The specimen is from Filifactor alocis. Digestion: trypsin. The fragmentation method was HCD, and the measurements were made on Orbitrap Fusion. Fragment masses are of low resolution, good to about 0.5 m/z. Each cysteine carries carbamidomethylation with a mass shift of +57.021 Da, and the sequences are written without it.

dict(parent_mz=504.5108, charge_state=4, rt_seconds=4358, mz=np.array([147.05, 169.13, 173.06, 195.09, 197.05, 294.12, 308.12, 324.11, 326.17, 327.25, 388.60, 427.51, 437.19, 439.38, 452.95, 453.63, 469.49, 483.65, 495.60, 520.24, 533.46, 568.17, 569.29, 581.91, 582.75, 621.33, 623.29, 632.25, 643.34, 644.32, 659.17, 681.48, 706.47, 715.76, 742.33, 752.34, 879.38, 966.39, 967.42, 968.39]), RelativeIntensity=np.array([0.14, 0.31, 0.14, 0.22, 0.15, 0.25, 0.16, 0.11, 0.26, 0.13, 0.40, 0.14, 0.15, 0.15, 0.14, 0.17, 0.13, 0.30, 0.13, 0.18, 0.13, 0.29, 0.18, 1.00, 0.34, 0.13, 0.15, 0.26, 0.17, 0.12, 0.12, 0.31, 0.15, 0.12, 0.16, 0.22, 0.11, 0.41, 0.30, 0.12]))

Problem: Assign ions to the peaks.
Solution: 147.05 is y1 +K | 294.12 is y2 +F | 643.34 is y4 +WY | 742.33 is y5 +V | 879.38 is y6 +H | 966.39 is y7 +S | 533.46 is y8²⁺ +V | 581.91 is y9²⁺ +P | 388.60 is y9³⁺ | 632.25 is y10²⁺ +T | 326.17 is b3 +MGH | 568.17 is b5 +IE | 681.48 is b6 +L | 752.34 is b7 +A | 427.51 is b8²⁺ +T | 308.12 is b3-H2O | 483.65 is y12³⁺ or y7²⁺ | 967.42 is y7 iso1

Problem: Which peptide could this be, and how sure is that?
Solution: MGHIELATPVSHVWYFK
Assignment confidence: 0.99

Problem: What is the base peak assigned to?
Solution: The peak at m/z 581.91 is the ion y9²⁺, which here means the last 9 residues (PVSHVWYFK), charge 2+.

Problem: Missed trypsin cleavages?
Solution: No missed sites.

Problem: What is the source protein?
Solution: DNA-directed RNA polymerase subunit beta' (rpoC, D6GQ34), residues 94 to 110.